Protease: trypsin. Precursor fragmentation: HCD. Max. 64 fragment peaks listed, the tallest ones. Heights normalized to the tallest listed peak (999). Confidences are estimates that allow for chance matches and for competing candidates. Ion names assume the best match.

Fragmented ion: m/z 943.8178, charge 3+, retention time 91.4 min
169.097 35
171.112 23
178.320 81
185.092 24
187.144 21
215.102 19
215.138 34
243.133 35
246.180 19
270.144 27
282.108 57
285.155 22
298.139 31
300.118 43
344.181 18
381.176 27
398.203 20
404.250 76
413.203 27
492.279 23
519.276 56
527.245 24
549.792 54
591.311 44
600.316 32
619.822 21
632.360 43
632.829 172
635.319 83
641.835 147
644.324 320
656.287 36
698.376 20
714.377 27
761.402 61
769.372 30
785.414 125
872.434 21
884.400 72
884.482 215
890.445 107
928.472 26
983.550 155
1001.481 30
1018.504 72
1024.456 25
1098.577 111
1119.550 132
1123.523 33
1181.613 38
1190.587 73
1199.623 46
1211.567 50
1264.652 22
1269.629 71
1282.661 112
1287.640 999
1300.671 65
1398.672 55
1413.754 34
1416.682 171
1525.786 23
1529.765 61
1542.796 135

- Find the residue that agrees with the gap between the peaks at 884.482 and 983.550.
  Gap 99.068: valine (V), residue mass 99.068.

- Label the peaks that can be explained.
  246.18 y2, 404.25 y4, 519.28 y5, 632.36 y6, 761.40 y7, 890.45 y8, 1018.50 y9, 1119.55 y10, 1190.59 y11, 1287.64 y12, 644.32 y12²⁺, 1416.68 y13, 1529.77 y14, 171.11 b2, 285.16 b3, 785.41 b8, 884.48 b9, 983.55 b10, 492.28 b10²⁺, 1098.58 b11, 549.79 b11²⁺, 1199.62 b12, 600.32 b12²⁺, 1300.67 b13, 1413.75 b14, 1542.80 b15, 872.43 y8-H2O, 1001.48 y9-NH3, 1269.63 y12-H2O, 635.32 y12-H2O²⁺, 1398.67 y13-H2O, 1181.61 b12-H2O, 591.31 b12-H2O²⁺, 1282.66 b13-H2O, 641.84 b13-H2O²⁺, 698.38 b14-H2O²⁺, 169.10 int PA, 187.14 int TL-CO, 215.10 int VD, 215.14 int TL, 243.13 int LE, 270.14 int PAT, 298.14 int EPA, 344.18 int TLE, 398.20 int PATQ, 527.25 int PATQE, 656.29 int PATQEE

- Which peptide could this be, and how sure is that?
    GINTDKGVVVDTTLEPATQEEIDGTVK - high

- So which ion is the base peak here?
  m/z 1287.640 is labelled y12, which refers to the last 12 residues (PATQEEIDGTVK), charge 1+.

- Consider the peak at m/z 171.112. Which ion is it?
  The peak at m/z 171.112 is the ion b2, which here means the first 2 residues (GI), charge 1+.

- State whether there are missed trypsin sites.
  1 (after K6).

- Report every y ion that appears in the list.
  y2, y4, y5, y6, y7, y8, y9, y10, y11, y12, y13 and y14.